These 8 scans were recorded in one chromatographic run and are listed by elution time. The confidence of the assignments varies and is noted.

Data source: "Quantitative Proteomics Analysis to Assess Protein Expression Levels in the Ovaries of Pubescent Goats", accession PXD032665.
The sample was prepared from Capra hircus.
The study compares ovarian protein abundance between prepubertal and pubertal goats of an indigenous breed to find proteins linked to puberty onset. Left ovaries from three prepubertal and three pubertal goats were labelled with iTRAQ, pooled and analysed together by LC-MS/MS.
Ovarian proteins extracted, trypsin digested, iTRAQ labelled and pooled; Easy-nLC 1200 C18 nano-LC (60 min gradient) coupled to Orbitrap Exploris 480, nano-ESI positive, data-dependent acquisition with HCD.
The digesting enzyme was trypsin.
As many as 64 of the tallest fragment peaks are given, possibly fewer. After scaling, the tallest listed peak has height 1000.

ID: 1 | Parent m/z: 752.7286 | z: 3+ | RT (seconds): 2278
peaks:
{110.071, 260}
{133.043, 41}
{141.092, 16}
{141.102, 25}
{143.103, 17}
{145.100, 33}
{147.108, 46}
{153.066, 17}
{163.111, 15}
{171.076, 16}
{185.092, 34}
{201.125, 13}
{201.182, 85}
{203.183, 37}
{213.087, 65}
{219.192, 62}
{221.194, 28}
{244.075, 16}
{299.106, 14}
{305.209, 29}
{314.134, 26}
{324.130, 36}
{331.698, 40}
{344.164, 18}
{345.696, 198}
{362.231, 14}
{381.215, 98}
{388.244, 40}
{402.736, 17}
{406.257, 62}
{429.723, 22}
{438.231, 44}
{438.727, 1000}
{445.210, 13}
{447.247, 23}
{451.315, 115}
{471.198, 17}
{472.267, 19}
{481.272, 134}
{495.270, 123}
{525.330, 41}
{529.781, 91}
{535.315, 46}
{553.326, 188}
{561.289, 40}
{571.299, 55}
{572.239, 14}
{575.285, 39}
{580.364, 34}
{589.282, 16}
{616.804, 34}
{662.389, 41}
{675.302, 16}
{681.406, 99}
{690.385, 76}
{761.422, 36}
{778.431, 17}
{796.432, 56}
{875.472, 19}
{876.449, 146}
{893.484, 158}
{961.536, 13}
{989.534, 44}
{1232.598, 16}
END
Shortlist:
1. [iTRAQ8plex]-TFHADIC[Carbamidomethyl]TLPDTEK[iTRAQ8plex] | almost certain
Labelled peaks:
m/z 438.727: b5^2
m/z 110.071: imm H
m/z 345.696: b3^2
m/z 553.326: b2
m/z 893.484: y5
m/z 876.449: b5
m/z 495.270: b6^2
m/z 451.315: y1
m/z 681.406: y3
m/z 381.215: b4^2
m/z 690.385: b3
m/z 213.087: int(PD)
m/z 406.257: b1
m/z 796.432: y4
m/z 535.315: b2-H2O
m/z 989.534: b6
m/z 525.330: a2
m/z 662.389: a3
m/z 133.043: imm C(cam)
m/z 575.285: b7^2
m/z 761.422: b4
m/z 324.130: int(HAD)
m/z 185.092: int(PD-CO)
m/z 580.364: y2
m/z 616.804: b8-H2O^2
m/z 305.209: whole tag
m/z 314.134: int(PDT)
m/z 447.247: y5^2
m/z 429.723: b5-H2O^2
m/z 875.472: y5-H2O
m/z 471.198: int(FHAD)
m/z 1232.598: b8-H2O
m/z 961.536: a6

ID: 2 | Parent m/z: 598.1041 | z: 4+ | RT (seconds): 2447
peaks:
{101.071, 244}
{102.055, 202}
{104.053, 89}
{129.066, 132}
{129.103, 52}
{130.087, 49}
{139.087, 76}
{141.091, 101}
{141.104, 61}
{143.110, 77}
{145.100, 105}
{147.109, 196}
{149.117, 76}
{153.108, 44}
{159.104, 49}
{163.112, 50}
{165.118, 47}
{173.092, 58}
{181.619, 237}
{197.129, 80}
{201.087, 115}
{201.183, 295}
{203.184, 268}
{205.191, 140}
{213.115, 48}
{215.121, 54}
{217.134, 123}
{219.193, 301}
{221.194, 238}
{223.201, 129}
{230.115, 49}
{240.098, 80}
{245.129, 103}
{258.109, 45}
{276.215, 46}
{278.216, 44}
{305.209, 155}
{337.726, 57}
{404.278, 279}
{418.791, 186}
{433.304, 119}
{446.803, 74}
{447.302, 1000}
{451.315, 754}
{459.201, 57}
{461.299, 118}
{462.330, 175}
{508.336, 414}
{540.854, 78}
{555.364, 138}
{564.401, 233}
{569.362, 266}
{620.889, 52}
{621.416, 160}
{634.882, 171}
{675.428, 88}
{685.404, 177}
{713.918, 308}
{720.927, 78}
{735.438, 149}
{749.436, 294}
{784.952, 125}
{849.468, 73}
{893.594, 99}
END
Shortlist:
1. [iTRAQ8plex]-VK[iTRAQ8plex]PFM[Carbamidomethyl]TGAAEQIK[iTRAQ8plex] | about even
Labelled peaks:
m/z 451.315: y1
m/z 713.918: b7^2
m/z 749.436: b8^2
m/z 404.278: b1
m/z 101.071: imm Q
m/z 564.401: y2
m/z 102.055: imm E
m/z 418.791: b2^2
m/z 685.404: b6^2
m/z 634.882: b5^2
m/z 305.209: whole tag
m/z 784.952: b9^2
m/z 433.304: y1-H2O
m/z 104.053: imm M
m/z 675.428: y3-NH3
m/z 540.854: b4^2
m/z 849.468: b10^2

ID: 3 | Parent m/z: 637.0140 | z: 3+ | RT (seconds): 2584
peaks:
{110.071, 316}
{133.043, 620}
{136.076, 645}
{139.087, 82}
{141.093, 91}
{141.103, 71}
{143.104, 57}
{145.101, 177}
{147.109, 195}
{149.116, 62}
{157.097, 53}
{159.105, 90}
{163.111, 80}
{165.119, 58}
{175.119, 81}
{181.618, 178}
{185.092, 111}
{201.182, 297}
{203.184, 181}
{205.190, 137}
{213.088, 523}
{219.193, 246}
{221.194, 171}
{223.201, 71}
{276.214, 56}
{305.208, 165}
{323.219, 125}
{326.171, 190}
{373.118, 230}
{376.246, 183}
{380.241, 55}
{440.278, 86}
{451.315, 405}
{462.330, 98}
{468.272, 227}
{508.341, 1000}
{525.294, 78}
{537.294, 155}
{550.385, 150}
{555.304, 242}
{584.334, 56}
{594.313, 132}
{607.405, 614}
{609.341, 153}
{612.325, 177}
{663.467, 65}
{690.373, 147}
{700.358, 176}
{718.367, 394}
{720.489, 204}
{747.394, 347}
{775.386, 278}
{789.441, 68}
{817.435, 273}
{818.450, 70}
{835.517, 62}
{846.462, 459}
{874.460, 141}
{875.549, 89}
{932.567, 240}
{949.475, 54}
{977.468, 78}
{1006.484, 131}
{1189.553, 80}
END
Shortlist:
1. [iTRAQ8plex]-YSYVC[Carbamidomethyl]PD[Carbamidomethyl]LVK[iTRAQ8plex] | about even
Labelled peaks:
m/z 136.076: imm Y
m/z 133.043: imm C(cam)
m/z 451.315: y1
m/z 718.367: b3
m/z 817.435: b4
m/z 555.304: b2
m/z 932.567: y5
m/z 468.272: b1
m/z 700.358: b3-H2O
m/z 537.294: b2-H2O
m/z 550.385: y2
m/z 690.373: a3
m/z 440.278: a1
m/z 977.468: b5
m/z 789.441: a4
m/z 663.467: y3
m/z 835.517: y4
m/z 949.475: a5

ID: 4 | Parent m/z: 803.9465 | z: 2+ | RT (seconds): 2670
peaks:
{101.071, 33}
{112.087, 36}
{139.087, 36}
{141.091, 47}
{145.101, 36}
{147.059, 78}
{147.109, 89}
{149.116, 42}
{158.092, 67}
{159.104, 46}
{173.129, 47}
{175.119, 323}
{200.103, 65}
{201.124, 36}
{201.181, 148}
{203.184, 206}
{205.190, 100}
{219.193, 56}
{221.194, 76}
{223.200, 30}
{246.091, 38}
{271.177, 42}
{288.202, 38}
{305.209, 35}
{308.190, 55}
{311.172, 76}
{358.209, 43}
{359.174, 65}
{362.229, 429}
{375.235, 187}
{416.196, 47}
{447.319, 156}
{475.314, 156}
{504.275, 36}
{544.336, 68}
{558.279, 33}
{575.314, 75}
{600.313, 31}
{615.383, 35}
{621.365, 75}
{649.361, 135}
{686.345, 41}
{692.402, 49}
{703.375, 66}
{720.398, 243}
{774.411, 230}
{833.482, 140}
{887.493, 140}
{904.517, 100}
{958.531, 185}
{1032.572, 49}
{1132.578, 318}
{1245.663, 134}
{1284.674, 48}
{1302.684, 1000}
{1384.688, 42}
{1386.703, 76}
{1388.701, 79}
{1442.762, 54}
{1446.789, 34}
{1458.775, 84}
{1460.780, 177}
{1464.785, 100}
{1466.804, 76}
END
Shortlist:
1. [iTRAQ8plex]-GLC[Propionamide]AIAQAESLR | highly likely
Labelled peaks:
m/z 1302.684: b10-NH3
m/z 362.229: b1
m/z 175.119: y1
m/z 1132.578: y10
m/z 720.398: b4
m/z 774.411: y7
m/z 375.235: y3
m/z 958.531: y9
m/z 447.319: a2
m/z 475.314: b2
m/z 887.493: y8
m/z 833.482: b5
m/z 649.361: b3
m/z 1245.663: y11
m/z 904.517: b6
m/z 621.365: a3
m/z 575.314: y5
m/z 158.092: y1-NH3
m/z 703.375: y6
m/z 200.103: int(AQ)
m/z 359.174: int(LC[Propionamide]A)
m/z 692.402: a4
m/z 1032.572: b7
m/z 173.129: int(SL-CO)
m/z 358.209: y3-NH3
m/z 271.177: y2-NH3
m/z 686.345: y6-NH3
m/z 288.202: y2
m/z 246.091: int(C[Propionamide]A)
m/z 504.275: y4
m/z 201.124: int(SL)
m/z 112.087: imm R-NH3
m/z 558.279: y5-NH3
m/z 101.071: imm Q

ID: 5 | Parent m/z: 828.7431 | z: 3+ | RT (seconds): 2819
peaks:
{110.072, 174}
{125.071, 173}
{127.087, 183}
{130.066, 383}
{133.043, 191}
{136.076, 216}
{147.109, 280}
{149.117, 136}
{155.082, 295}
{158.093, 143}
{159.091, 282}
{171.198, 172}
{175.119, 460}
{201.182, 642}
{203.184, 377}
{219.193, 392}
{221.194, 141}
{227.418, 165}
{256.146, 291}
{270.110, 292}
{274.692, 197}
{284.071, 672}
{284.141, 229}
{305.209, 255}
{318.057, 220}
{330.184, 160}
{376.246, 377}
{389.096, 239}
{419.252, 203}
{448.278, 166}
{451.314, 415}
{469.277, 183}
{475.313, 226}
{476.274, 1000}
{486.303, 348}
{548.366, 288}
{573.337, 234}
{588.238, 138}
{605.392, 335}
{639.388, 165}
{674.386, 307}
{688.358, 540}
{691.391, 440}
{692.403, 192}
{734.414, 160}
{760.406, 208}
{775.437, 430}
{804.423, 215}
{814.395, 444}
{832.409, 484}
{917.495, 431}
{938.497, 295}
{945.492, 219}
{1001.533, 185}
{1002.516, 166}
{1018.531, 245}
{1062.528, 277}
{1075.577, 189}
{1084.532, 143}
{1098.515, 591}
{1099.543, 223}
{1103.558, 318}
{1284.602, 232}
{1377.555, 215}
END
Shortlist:
1. [iTRAQ8plex]-NPD[Carbamidomethyl]GSITGPWC[Carbamidomethyl]YTTSPTLR | more likely than not
Labelled peaks:
m/z 1098.515: y9
m/z 688.358: b3
m/z 832.409: b5
m/z 175.119: y1
m/z 814.395: b5-H2O
m/z 917.495: a6
m/z 775.437: y7
m/z 486.303: y4
m/z 1103.558: b8
m/z 674.386: y6
m/z 938.497: y8
m/z 159.091: imm W
m/z 573.337: y5
m/z 1284.602: y10
m/z 945.492: b6
m/z 136.076: imm Y
m/z 419.252: b1
m/z 133.043: imm C(cam)
m/z 469.277: y4-NH3
m/z 158.093: y1-NH3

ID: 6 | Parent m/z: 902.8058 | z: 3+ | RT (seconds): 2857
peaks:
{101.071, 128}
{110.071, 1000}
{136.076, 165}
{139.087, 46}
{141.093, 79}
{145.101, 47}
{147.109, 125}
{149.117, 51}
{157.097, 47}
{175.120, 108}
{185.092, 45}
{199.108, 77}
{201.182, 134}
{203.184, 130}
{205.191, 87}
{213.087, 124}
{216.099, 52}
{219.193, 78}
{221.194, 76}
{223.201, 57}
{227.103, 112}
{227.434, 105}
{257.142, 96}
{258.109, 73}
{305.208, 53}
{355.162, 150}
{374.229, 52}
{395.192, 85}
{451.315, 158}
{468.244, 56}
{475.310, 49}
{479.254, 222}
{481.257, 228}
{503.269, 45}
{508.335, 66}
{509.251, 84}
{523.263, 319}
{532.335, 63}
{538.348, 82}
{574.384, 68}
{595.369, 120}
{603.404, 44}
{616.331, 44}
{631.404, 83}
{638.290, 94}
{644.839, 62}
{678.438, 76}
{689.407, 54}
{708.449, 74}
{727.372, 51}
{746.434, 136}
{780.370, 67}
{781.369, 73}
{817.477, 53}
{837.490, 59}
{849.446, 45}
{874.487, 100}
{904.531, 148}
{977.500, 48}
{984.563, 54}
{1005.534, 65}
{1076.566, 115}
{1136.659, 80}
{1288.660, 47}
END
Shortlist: no peptide assigned

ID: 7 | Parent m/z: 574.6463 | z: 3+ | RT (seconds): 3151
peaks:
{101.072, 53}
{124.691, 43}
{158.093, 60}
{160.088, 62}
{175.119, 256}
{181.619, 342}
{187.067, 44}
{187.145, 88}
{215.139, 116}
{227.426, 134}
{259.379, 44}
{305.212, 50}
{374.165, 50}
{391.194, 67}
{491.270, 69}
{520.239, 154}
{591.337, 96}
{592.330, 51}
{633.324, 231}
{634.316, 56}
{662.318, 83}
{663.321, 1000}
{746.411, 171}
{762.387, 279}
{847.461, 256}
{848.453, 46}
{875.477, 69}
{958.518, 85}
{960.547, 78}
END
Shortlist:
1. [iTRAQ8plex]-E[Carbamidomethyl]GDVLTLLESER | about even
2. [iTRAQ8plex]-EGD[Carbamidomethyl]VLTLLESER | less likely
Labelled peaks (best match):
m/z 663.321: b3
m/z 762.387: b4
m/z 175.119: y1
m/z 847.461: y7
m/z 633.324: y5
m/z 746.411: y6
m/z 520.239: y4
m/z 215.139: int(LT)
m/z 187.145: int(LT-CO)
m/z 958.518: b6-H2O
m/z 960.547: y8
m/z 875.477: b5
m/z 491.270: b1
m/z 391.194: y3
m/z 158.093: y1-NH3
m/z 374.165: y3-NH3
m/z 305.212: whole tag

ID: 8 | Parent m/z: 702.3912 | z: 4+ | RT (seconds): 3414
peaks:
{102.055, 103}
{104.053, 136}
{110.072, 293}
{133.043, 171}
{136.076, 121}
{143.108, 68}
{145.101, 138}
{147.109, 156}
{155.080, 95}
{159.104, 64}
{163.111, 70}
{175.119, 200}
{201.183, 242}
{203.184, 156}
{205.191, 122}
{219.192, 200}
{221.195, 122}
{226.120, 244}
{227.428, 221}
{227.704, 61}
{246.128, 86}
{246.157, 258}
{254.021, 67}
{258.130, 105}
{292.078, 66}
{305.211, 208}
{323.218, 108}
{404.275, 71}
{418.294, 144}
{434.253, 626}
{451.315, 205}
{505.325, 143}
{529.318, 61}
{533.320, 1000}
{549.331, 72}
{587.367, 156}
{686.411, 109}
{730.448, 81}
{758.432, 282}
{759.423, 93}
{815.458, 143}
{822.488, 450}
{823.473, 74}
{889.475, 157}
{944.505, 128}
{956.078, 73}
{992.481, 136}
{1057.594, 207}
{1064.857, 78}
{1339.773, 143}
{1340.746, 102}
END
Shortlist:
1. [iTRAQ8plex]-EVPQMC[Carbamidomethyl]IPGK[iTRAQ8plex]IEEVVLEAR selected as M+1 | almost certain
Labelled peaks:
m/z 533.320: b2
m/z 434.253: b1
m/z 822.488: y12^2
m/z 758.432: b4
m/z 246.157: y2
m/z 226.120: int(PQ)
m/z 305.211: whole tag
m/z 1057.594: y9
m/z 175.119: y1
m/z 133.043: imm C(cam)
m/z 889.475: b5
m/z 505.325: a2
m/z 815.458: y7
m/z 104.053: imm M
m/z 944.505: y8
m/z 686.411: y6
m/z 102.055: imm E
m/z 155.080: int(PG)
m/z 292.078: int(MC[Carbamidomethyl])